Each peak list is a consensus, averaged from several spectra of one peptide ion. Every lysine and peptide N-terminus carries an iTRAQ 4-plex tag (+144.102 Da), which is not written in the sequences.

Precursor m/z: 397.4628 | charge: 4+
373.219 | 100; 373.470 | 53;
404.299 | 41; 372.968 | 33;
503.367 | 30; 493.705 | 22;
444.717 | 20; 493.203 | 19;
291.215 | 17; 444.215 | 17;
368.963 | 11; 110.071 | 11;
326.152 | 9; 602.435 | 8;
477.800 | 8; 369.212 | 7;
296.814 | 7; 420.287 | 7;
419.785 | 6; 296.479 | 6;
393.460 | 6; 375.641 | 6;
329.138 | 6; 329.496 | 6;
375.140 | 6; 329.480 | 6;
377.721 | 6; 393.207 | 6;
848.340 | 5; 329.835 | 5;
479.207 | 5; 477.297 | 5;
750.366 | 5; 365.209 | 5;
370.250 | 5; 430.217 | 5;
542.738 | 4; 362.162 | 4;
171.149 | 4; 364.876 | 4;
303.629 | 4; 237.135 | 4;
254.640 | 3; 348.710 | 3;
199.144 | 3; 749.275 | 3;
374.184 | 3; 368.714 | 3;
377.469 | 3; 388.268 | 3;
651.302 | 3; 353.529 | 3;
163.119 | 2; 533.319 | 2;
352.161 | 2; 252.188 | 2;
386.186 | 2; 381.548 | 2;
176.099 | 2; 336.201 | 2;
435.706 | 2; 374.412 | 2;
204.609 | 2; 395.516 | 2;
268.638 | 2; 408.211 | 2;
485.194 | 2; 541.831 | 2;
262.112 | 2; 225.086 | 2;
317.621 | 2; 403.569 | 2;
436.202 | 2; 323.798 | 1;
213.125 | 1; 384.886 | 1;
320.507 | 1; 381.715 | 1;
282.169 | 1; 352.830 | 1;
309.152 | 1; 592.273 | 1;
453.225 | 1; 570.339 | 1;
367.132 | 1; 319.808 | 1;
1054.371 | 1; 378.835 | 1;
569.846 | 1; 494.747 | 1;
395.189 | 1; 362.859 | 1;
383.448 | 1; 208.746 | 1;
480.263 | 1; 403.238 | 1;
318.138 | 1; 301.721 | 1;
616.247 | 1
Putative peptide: HS[Phospho]GQDVHVVLK
How sure: confident, 99%
Formula: C61[13C]6H112N19[15N]2O21P
Monoisotopic mass: 1585.8221 Da
Matched intensity: 47%
Bond coverage: 9 of 10
Protein: NSFL1 cofactor p47 (Nsfl1c, Q9CZ44)
Location: 175-185
Taxon: Mus musculus
Residues whose order the peaks leave open: G3-Q4
Identified fragments: [(110.07, "H immonium"), (171.15, "int VV-28"), (176.10, "b2-98(2+)"), (199.14, "int VV"), (204.61, "b3-98(2+)"), (225.09, "b2(2+)"), (237.14, "int VH"), (252.19, "y3(2+)"), (268.64, "b4-98(2+)"), (282.17, "b1"), (291.22, "y1"), (301.72, "y4(2+)"), (326.15, "b5-98(2+)"), (329.14, "b7(3+)"), (336.20, "int VHV"), (352.16, "int DVH"), (362.16, "b8(3+)"), (370.25, "y5(2+)"), (372.97, "p-98(4+)"), (375.14, "b5(2+)"), (393.21, "p-17(4+)"), (393.46, "p-17(4+)+i"), (395.19, "b9(3+)"), (404.30, "y2"), (408.21, "b3-98"), (419.79, "y6(2+)"), (444.22, "b7-98(2+)"), (477.30, "y7(2+)"), (493.20, "b7(2+)"), (493.71, "b7(2+)+i"), (503.37, "y3"), (542.74, "b8(2+)"), (569.85, "y9(2+)"), (570.34, "y9(2+)+i"), (592.27, "b9(2+)"), (602.44, "y4"), (651.30, "b5-98"), (749.28, "b5"), (750.37, "b6-98"), (848.34, "b6")]

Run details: The sample analysed here came from Mus musculus. How were the ions fragmented? By HCD.